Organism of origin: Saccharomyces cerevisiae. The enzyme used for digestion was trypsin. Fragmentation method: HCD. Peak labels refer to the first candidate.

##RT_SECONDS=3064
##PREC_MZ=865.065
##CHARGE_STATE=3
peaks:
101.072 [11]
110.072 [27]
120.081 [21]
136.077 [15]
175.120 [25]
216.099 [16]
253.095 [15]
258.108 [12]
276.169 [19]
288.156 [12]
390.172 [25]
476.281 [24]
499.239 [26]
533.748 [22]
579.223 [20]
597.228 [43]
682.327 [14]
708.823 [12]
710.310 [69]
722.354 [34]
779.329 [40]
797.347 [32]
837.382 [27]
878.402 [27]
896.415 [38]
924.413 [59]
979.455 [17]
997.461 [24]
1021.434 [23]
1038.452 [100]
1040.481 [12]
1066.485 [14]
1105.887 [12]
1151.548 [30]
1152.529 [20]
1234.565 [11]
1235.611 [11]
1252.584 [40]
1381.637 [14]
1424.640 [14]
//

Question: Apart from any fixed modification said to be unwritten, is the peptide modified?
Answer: No.

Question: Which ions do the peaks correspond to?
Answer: 175.120 [y1+], 276.169 [y2+], 476.281 [y4+], 722.354 [y6+], 837.382 [y7+], 924.413 [y8+], 1038.452 [y9+], 1151.548 [y10+], 1252.584 [y11+], 1381.637 [y12+], 253.095 [b2+], 597.228 [b6+], 710.310 [b7+], 797.347 [b8+], 896.415 [b9+], 997.461 [b10+], 499.239 [b10++], 1021.434 [y9-NH3+], 1234.565 [y11-H2O+], 682.327 [y12-H2O++], 579.223 [b6-H2O+], 779.329 [b8-H2O+], 390.172 [b8-H2O++], 878.402 [b9-H2O+], 979.455 [b10-H2O+], 1066.485 [b11-H2O+], 533.748 [b11-H2O++], 1424.640 [b14-H2O+], 216.099 [internal SQ], 258.108 [internal QE], 288.156 [internal SVT], 101.072 [immonium Q], 110.072 [immonium H]

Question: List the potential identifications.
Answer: HDEGSAISVTSQETLNSDMDSLTR (confidence 0.99)

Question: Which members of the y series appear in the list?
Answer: y1, y2, y4, y6, y7, y8, y9, y10, y11 and y12.

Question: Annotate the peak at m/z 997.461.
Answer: m/z 997.461 is identified as b10+, representing the first 10 residues (HDEGSAISVT), charge 1+.

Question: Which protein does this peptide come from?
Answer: Nuclear control of ATPase protein 2 (NCA2, Q12374), residues 379 to 402.

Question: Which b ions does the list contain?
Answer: b2, b6, b7, b8, b9 and b10.